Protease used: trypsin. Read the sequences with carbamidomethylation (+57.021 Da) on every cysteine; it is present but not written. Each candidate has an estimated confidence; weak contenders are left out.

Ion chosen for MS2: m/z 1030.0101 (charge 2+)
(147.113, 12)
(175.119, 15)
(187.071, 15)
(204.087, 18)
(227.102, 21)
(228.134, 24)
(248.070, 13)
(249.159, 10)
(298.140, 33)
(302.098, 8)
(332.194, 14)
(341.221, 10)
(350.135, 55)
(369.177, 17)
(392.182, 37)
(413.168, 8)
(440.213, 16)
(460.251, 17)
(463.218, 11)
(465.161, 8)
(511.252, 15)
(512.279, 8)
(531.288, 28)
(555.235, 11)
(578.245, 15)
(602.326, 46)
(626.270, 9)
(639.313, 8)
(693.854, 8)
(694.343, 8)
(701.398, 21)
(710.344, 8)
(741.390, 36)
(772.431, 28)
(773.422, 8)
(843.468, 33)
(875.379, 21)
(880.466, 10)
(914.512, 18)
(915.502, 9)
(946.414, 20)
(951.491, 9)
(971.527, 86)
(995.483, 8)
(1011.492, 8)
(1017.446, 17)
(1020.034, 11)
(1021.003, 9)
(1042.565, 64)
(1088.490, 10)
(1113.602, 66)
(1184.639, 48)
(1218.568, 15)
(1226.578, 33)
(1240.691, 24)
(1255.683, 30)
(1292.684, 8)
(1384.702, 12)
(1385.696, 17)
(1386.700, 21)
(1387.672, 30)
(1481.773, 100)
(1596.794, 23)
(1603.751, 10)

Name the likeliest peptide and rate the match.
GEYLDPEAAAAGAAAVAAQGQK [99%]

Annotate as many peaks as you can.
- 147.113: y(1)
- 187.071: b(2)
- 227.102: int(PE)
- 298.140: int(PEA)
- 332.194: y(3)
- 350.135: b(3)
- 369.177: int(PEAA)
- 392.182: int(YLD)
- 413.168: int(DPEA)
- 440.213: int(PEAAA)
- 460.251: y(4)
- 463.218: b(4)
- 511.252: int(PEAAAA)
- 531.288: y(5)
- 578.245: b(5)
- 602.326: y(6)
- 701.398: y(7)
- 741.390: y(17)(2+)
- 772.431: y(8)
- 843.468: y(9)
- 875.379: b(8)
- 914.512: y(10)
- 946.414: b(9)
- 971.527: y(11)
- 1017.446: b(10)
- 1021.003: prec-H2O(2+)
- 1042.565: y(12)
- 1088.490: b(11)
- 1113.602: y(13)
- 1184.639: y(14)
- 1255.683: y(15)
- 1481.773: y(17)
- 1596.794: y(18)